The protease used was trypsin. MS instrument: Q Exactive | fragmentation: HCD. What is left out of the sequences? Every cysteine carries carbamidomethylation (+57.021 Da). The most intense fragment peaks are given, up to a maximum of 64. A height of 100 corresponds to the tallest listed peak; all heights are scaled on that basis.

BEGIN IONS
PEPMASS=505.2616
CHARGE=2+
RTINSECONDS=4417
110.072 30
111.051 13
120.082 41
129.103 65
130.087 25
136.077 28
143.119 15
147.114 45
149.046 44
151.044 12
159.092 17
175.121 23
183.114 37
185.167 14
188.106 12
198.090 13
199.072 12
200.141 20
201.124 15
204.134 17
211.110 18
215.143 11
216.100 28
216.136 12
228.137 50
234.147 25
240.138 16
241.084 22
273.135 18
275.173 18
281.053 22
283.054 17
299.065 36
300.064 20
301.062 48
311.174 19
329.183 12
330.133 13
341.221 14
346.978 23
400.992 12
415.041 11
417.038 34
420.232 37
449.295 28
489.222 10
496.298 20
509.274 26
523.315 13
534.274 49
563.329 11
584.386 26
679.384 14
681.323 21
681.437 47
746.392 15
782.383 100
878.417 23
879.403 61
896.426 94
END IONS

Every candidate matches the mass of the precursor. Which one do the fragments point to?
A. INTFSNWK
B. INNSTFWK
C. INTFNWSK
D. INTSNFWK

Best fit: C

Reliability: very strong
Peaks accounted for: 120.082 -> Imm-F, 129.103 -> y1-H2O, 130.087 -> y1-NH3, 147.114 -> y1, 159.092 -> Imm-W, 188.106 -> int(NT-CO), 198.090 -> int(NT-H2O), 200.141 -> a2, 211.110 -> b2-NH3, 216.100 -> int(NT), 216.136 -> y2-H2O, 228.137 -> b2, 234.147 -> y2, 311.174 -> b3-H2O, 329.183 -> b3, 420.232 -> y3, 534.274 -> y4, 681.323 -> y5, 782.383 -> y6, 878.417 -> y7-H2O, 879.403 -> y7-NH3, 896.426 -> y7